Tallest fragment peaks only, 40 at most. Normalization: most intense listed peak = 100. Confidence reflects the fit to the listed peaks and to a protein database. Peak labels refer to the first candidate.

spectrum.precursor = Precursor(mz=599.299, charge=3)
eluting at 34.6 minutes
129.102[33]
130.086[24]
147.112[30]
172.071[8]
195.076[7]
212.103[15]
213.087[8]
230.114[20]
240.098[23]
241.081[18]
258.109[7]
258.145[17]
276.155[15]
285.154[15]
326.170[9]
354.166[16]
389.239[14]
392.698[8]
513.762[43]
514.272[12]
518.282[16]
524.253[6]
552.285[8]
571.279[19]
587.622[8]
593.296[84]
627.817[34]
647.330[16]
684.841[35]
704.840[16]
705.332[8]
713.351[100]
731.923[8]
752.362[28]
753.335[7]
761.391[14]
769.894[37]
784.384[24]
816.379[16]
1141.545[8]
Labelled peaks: 713.351 = y11++ | 593.296 = p-H2O+++ | 513.762 = y7++ | 769.894 = y12++ | 684.841 = y10++ | 627.817 = y9++ | 129.102 = y1-H2O | 147.112 = y1 | 752.362 = b7-H2O | 130.086 = y1-NH3 | 784.384 = y6 | 240.098 = b2-H2O | 230.114 = a2 | 571.279 = y8++ | 241.081 = b2-NH3 | 258.145 = y2-H2O | 704.840 = y11-NH3++ | 354.166 = b3-NH3 | 647.330 = y5 | 518.282 = y4 | 816.379 = b13-H2O++ | 276.155 = y2 | 285.154 = internal-IGN | 389.239 = y3 | 172.071 = internal-GN | 392.698 = y6++ | 1141.545 = y8 | 258.109 = b2 | 753.335 = b7-NH3 | 524.253 = b5-H2O
What it could be:
1. QEIGNLDK(+114.04)HEELEK 99%
Formula: C75H122N22O29; Share of listed intensity explained: 88%; Backbone bonds with an ion: 12 of 13; Protein match: Serine palmitoyltransferase 2 (Sptlc2, P97363); Position in protein: 206-219; Organism: Mus musculus; Residues whose order the peaks leave open: Q1-E2

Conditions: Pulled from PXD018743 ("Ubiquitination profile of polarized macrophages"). Source organism: Mus musculus. Experimental condition: material: macrophages; treatment: vehicle (PBS); extract: K-ε-GG ubiquitin remnant peptide enrichment. The digest was prepared with trypsin. These are HCD spectra acquired on Q Exactive.